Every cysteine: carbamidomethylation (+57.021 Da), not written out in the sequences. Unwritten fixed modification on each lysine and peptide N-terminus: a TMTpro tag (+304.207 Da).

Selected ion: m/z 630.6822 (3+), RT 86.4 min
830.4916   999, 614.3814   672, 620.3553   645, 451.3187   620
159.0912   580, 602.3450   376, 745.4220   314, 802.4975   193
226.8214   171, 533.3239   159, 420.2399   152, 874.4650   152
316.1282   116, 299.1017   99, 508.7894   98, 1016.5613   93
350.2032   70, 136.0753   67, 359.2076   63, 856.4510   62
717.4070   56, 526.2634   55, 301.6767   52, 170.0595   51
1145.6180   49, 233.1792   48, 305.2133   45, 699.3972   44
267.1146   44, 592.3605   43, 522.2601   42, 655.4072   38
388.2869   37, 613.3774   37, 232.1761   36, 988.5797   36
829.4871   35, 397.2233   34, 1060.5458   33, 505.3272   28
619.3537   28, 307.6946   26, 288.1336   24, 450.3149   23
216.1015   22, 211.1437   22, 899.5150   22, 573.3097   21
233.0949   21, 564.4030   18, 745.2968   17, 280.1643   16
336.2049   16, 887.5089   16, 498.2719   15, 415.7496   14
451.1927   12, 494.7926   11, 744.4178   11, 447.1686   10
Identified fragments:
ion	m/z
y1	451.3187
y2	614.3814
y2 2+	307.6946
y3	745.4220
y4	874.4650
y5	1060.5458
b1	420.2399
b2	533.3239
b3	620.3553
b4	717.4070
b5	830.4916
b6	1016.5613
b7	1145.6180
y4-H2O	856.4510
y5-NH3 2+	522.2601
b3-H2O	602.3450
b4-H2O	699.3972
a2	505.3272
a3	592.3605
a5	802.4975
a6	988.5797
int PL	211.1437
int WE-CO	288.1336
int WE	316.1282
int PLW	397.2233
int WEM	447.1686
int PLWE	526.2634
Y immonium	136.0753
W immonium	159.0912
cleaved tag	305.2133
Top hit: DLSPLWEMYK - 0.99
Formula: C76[13C]14H138N14[15N]4O23S
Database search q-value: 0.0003
Observed mass: 1889.025 Da

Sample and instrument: Digestion was done with trypsin. The mass spectrometer used for acquisition was Orbitrap Fusion Lumos.